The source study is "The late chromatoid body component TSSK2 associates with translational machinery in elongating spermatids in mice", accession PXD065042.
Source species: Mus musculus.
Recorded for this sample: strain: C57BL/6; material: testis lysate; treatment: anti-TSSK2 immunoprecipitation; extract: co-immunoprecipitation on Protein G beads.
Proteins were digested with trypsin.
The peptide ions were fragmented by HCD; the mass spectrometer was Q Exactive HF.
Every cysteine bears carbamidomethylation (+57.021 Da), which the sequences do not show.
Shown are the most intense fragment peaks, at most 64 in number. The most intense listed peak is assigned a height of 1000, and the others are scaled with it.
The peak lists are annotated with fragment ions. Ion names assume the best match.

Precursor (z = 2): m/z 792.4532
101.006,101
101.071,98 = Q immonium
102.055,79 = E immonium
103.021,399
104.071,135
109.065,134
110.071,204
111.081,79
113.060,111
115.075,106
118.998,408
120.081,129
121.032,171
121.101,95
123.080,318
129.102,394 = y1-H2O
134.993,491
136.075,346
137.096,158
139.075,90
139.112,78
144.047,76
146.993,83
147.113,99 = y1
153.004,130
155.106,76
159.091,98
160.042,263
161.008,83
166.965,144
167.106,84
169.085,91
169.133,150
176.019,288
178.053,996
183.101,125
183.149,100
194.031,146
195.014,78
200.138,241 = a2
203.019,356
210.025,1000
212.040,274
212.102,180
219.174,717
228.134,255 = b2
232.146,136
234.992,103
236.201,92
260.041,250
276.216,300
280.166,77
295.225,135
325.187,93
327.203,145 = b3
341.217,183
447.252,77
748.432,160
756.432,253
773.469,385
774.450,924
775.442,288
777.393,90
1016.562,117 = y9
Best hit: NLVQIAELTVENIK
Match probability: 90%
Modifications: none | Elemental formula: C70H122N18O23 | Calculated mass: 1582.8930 Da | Error: -0.7 ppm | Matched intensity: 10% | Bond coverage: 4 of 13 | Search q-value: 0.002 | From protein: Predicted gene, 61610 (Gm61610, A0ABA7IXF1) | Taxon: Mus musculus | Precursor neutral mass: 1582.892 Da | Order taken from the database: N1-L2, Q4-I5, A6-I13